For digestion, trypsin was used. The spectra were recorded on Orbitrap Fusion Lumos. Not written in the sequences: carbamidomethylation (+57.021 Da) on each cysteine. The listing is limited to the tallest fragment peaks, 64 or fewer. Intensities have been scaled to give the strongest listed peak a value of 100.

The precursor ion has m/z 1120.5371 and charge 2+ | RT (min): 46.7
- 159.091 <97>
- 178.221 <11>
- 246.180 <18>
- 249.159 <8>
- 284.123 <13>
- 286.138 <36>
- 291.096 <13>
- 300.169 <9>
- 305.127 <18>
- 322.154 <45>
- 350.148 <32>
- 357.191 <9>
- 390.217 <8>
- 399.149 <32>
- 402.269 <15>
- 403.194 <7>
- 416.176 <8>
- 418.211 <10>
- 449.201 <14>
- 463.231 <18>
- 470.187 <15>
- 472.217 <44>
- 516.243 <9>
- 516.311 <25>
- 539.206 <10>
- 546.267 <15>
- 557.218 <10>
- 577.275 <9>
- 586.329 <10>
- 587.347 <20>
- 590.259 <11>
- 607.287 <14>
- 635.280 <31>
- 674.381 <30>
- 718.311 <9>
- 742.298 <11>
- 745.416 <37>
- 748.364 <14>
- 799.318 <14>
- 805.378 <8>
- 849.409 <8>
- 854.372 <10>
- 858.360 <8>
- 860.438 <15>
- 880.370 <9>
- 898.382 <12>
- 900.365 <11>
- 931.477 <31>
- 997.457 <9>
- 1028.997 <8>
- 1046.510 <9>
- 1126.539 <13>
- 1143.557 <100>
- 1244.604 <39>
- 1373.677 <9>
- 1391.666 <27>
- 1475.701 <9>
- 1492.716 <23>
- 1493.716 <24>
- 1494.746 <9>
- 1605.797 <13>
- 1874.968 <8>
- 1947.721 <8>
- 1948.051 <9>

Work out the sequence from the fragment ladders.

Neutral mass 2239.060 Da (precursor m/z 1120.5371, 2+).

Reading the y ions from the C-terminus, with water plus a proton (19.018) as the start:
y2 246.180: +227.162 = possibly K + V
y? 402.269: +156.089 = possibly R, or G + V
y? 516.311: +114.042 = N
y? 587.347: +71.036 = A
y? 674.381: +87.034 = S
y? 745.416: +71.035 = A
y? 860.438: +115.022 = D
y? 931.477: +71.039 = A
y? 1046.510: +115.033 = D
y? 1143.557: +97.047 = P
y? 1244.604: +101.047 = T
y? 1391.666: +147.062 = F
y? 1492.716: +101.050 = T
y? 1605.797: +113.081 = L/I
What is left from the last y ion to MH+: 634.27 = a gap, left open

Start at 1.007 (a proton) and follow the b series from the N-terminus:
b? 286.138: +285.131 = possibly E + R, or V + W
b? 472.217: +186.079 = W
b? 635.280: +163.063 = Y
b? 748.364: +113.084 = L/I
b? 849.409: +101.045 = T

Result: <285.131>WYLTFTPDADASAN<156.089><227.162>, incomplete where a mass is shown. I and L are not distinguished.

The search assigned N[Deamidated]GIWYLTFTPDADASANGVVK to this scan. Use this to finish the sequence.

285.131: N[Deamidated]GI, 285.132 by calculation
156.089: GV, 156.090 by calculation
227.162: VK, 227.163 by calculation
Total: 2239.080 Da calculated, 2239.060 Da from the precursor.

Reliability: near certain, 98%
Peak assignments: 1143.557 y12, 159.091 imm(W), 322.154 int. WY-28, 472.217 b4, 1244.604 y13, 745.416 y8, 286.138 b3, 399.149 int. PDAD, 350.148 int. WY, 635.280 b5, 931.477 y10, 674.381 y7, 1391.666 y14, 516.311 y5, 1493.716 y15 iso1, 1492.716 y15, 587.347 y6, 463.231 int. IWY, 246.180 y2, 860.438 y9, 470.187 int. PDADA, 402.269 y4, 607.287 a5, 748.364 b6, 1126.539 y12-17, 1605.797 y16, 284.123 int. PDA, 557.218 int. PDADAS, 1475.701 y15-17, 300.169 int. IW, 1046.510 y11, 357.191 int. GIW, 849.409 b7